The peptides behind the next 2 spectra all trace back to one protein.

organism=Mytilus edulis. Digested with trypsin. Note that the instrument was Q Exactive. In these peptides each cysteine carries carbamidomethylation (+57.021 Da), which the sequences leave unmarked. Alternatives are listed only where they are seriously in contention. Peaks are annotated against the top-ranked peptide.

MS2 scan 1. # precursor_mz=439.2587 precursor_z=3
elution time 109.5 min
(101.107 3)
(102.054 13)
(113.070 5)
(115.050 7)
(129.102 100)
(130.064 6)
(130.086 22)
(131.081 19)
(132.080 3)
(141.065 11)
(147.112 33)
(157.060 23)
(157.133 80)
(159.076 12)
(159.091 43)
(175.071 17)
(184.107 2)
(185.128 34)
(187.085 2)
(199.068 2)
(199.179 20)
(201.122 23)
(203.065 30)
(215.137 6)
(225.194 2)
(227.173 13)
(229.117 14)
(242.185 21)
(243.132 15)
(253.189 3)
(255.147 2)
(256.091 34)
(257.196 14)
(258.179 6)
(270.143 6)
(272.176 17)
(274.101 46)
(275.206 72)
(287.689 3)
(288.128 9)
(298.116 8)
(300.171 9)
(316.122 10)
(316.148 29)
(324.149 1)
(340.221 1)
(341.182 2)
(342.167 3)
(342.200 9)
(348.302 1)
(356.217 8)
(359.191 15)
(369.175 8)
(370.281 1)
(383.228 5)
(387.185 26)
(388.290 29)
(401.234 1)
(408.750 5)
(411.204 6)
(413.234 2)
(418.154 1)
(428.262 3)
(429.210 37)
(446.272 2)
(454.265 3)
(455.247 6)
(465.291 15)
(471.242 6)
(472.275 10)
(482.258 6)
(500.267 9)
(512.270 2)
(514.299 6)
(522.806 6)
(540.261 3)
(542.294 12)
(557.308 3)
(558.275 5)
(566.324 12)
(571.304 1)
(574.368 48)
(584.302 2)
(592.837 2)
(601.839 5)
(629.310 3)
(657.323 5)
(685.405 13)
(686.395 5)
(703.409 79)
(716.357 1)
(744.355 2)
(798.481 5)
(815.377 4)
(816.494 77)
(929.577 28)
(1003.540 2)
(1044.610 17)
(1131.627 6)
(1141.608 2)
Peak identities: y1 at 147.112, y2 at 275.206, y3 at 388.290, y4 at 574.368, y4++ at 287.689, y5 at 703.409, y6 at 816.494, y6++ at 408.750, y7 at 929.577, y7++ at 465.291, y8 at 1044.610, y8++ at 522.806, y9 at 1131.627, y9++ at 566.324, y10++ at 601.839, b2 at 185.128, b4 at 387.185, b5 at 500.267, y1-H2O at 129.102, y1-NH3 at 130.086, y2-H2O at 257.196, y2-NH3 at 258.179, y3-H2O at 370.281, y5-H2O at 685.405, y6-H2O at 798.481, y10-H2O++ at 592.837, b4-H2O at 369.175, b5-H2O at 482.258, a2 at 157.133, a4 at 359.191, a5 at 472.275, internal AS-CO at 131.081, internal AS-H2O at 141.065, internal AS at 159.076, internal SD-CO at 175.071, internal LL-CO at 199.179, internal DL-CO at 201.122, internal SD at 203.065, internal LE-CO at 215.137, internal LL at 227.173, internal DL at 229.117, internal IK at 242.185, internal LE at 243.132, internal ASD-H2O at 256.091, internal WI-CO at 272.176, internal ASD at 274.101, internal WI at 300.171, internal SDL at 316.148, internal DLL at 342.200, internal LLE at 356.217, internal LEW-H2O at 411.204, internal WIK at 428.262, internal LEW at 429.210, internal DLLE at 471.242, internal LLEW at 542.294, internal EWIK at 557.308, Imm-K at 101.107, Imm-E at 102.054, Imm-W at 159.091
ID: LASDLLEWIKK (secure, 99%)

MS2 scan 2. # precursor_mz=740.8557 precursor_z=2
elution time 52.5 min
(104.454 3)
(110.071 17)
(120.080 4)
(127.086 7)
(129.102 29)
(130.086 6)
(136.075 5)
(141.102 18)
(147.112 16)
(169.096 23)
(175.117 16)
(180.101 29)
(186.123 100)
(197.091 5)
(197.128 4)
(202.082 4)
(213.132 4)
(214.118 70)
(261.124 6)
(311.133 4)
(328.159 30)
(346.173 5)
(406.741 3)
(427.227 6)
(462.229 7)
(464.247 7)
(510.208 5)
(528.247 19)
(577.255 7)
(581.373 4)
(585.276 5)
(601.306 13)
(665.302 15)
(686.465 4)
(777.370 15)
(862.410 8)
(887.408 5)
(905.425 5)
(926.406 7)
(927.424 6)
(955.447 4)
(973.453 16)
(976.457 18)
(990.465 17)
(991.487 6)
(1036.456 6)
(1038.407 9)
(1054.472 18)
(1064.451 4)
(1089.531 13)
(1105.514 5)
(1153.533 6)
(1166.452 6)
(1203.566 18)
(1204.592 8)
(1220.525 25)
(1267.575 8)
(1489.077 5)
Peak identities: y1 at 147.112, y4 at 528.247, y5 at 665.302, y7 at 926.406, y8 at 1054.472, y9 at 1153.533, y10 at 1267.575, b2 at 214.118, b3 at 328.159, b4 at 427.227, y1-H2O at 129.102, y1-NH3 at 130.086, y4-CH4SO at 464.247, y5-CH4SO at 601.306, y7-CH4SO at 862.410, y8-H2O at 1036.456, b2-NH3 at 197.091, b3-NH3 at 311.133, a2 at 186.123, Imm-H at 110.071, Imm-F at 120.080
ID: NVNVQNFHM(ox)SFK (secure, 99%)

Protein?
F-actin cross-linking protein (MEDL_7186, A0A8S3Q5J1).

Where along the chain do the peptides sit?
NVNVQNFHMSFK (160-171), LASDLLEWIKK (279-289).

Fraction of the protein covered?
The peptides cover 23 of the 888 residues, i.e. 3%.